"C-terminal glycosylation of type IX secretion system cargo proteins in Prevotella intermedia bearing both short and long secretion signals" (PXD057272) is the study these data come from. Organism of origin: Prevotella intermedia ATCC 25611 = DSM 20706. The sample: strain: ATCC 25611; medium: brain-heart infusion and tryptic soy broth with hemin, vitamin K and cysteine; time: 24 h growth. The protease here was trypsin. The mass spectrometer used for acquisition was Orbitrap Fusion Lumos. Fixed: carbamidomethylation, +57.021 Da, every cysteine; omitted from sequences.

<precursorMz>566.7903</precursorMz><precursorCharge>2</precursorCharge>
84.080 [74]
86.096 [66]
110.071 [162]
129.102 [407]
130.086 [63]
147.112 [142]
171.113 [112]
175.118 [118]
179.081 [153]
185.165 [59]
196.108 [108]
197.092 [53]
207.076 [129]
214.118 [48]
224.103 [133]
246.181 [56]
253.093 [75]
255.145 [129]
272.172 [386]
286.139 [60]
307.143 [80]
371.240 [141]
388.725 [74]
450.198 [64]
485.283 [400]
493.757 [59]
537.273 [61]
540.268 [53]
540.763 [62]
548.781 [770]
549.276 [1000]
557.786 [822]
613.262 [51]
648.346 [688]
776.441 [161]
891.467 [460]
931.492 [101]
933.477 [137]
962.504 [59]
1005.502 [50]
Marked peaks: 84.08: Imm-K-NH3 | 175.12: y1 | 214.12: a2 | 224.10: b2-H2O | 255.15: y2-NH3 | 272.17: y2 | 371.24: y3 | 388.73: y6++ | 485.28: y4 | 557.79: precursor-H2O++ | 648.35: y5 | 776.44: y6 | 891.47: y7 | 962.50: y8
Peptide candidates:
#1 [+42.0106]-QADKYNVPR (confidence 0.85)
Modifications: acetylation on the N-terminus | Elemental formula: C49H77N15O16 | Intensity explained: 47% | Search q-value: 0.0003 | Protein match: Elongation factor G (fusA, A0A0S3UJJ2) | Organism: Prevotella intermedia | Order not fixed by the main ion series: none